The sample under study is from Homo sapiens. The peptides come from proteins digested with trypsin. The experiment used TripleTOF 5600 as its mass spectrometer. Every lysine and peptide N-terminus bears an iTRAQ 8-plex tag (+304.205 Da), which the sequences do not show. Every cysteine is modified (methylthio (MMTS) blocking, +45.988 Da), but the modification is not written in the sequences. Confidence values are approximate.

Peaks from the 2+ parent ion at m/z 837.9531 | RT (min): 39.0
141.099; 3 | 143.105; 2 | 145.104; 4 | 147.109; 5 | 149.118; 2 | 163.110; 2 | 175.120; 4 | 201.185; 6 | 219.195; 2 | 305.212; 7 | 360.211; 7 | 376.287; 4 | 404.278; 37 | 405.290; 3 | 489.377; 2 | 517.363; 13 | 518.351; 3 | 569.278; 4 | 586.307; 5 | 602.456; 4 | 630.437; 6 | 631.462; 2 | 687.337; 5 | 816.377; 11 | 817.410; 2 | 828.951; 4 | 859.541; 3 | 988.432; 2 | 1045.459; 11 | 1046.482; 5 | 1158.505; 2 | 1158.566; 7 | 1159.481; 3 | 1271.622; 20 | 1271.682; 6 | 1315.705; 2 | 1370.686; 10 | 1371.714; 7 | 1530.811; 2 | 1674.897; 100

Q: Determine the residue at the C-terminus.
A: Arginine (R)

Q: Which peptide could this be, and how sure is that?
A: VLIGGDETPEGQR [0.99]

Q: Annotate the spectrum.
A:
mz,ion
175.120,y1 +R
687.337,y6
816.377,y7 +E
988.432,y9 +GD
1045.459,y10 +G
1271.622,y12 +LI
404.278,b1 +V
517.363,b2 +L
630.437,b3 +I
1315.705,b10
569.278,y5-NH3
376.287,a1
489.377,a2
602.456,a3
828.951,precursor-H2O 2+
1674.897,precursor
305.212,tag ion

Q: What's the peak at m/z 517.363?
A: The ion b2 accounts for m/z 517.363: the first 2 residues (VL), charge 1+.